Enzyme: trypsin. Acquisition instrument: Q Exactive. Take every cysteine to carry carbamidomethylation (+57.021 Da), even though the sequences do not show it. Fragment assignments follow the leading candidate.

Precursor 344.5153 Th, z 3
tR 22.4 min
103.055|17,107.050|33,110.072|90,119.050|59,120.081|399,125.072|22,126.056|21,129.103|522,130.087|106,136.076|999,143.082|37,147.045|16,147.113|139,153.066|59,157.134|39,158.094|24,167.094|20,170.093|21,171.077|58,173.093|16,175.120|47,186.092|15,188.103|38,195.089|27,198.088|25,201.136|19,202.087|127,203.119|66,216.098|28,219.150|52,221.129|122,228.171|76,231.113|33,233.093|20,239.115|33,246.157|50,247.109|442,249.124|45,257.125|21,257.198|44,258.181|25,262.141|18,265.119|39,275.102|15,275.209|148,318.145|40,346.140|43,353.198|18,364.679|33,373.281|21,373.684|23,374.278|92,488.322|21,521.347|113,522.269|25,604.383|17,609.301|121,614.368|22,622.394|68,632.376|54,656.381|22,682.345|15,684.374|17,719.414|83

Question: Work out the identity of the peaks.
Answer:
110.072 imm. H
120.081 imm. F
157.134 a2
158.094 y1-NH3
175.120 y1
188.103 y3²⁺
203.119 b4-H2O²⁺
246.157 y2
258.181 a3
364.679 y6-H2O²⁺
373.684 y6²⁺
522.269 y4
609.301 y5

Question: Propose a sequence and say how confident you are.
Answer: ALTHSFEAR
Estimated confidence: very strong

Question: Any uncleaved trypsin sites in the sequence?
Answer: No missed cleavages.

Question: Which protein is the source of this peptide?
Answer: Large ribosomal subunit protein bL20 (rplT, A0AA87NMC5, Treponema medium), residues 42 to 50.

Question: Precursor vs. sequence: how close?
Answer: The calculated m/z is 344.5138, so the error is +4.3 ppm.